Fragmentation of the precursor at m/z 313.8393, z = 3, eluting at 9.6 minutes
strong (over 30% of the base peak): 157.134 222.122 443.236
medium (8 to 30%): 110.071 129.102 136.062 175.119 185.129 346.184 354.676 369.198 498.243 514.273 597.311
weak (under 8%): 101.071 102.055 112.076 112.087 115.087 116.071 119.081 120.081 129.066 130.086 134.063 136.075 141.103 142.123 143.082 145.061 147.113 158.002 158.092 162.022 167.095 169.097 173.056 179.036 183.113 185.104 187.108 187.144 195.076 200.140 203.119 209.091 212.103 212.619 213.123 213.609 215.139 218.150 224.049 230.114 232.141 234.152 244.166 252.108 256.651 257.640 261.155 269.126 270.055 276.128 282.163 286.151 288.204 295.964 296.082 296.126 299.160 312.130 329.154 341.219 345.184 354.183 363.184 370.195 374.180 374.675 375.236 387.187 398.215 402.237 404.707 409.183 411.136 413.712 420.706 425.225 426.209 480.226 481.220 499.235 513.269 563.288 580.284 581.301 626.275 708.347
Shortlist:
1. LTQVEH[Carbamidomethyl]R 0.75
2. none of these 0.25
Fragment annotation:
- 101.07: Q immonium
- 102.06: E immonium
- 110.07: H immonium
- 112.09: R-NH3 immonium
- 158.09: y1-NH3
- 175.12: y1
- 185.10: y2++
- 187.14: a2
- 215.14: b2
- 299.16: y4++
- 354.18: y5-H2O++
- 354.68: y5-NH3++
- 363.18: y5++
- 369.20: y2
- 404.71: y6-H2O++
- 413.71: y6++
- 480.23: y3-H2O
- 481.22: y3-NH3
- 498.24: y3
- 580.28: y4-NH3
- 597.31: y4
- 708.35: y5-NH3

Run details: The sample was obtained from Homo sapiens. The digesting enzyme was trypsin. Fragmentation was done with HCD.